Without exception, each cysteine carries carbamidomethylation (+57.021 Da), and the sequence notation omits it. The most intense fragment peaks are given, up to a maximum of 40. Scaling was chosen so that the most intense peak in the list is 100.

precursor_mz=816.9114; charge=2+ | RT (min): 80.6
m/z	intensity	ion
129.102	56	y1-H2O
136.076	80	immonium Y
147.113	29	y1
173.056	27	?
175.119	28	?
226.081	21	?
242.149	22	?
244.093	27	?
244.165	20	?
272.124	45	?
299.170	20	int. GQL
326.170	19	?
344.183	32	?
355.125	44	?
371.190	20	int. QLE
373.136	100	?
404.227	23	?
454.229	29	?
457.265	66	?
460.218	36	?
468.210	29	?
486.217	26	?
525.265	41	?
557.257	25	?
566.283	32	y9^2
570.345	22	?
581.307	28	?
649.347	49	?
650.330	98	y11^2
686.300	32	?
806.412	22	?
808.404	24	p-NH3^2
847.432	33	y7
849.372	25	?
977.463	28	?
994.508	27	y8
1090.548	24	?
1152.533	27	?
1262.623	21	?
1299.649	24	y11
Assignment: LGYPAHFGQLECLK, probability 80%

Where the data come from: Organism: Nematostella vectensis. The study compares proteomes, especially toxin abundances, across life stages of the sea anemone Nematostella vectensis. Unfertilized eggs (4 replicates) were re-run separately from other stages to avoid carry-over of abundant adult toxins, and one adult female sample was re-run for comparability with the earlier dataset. Enzyme used for proteolysis: trypsin. Mass spectrometer: Q Exactive. Fragmentation method: HCD.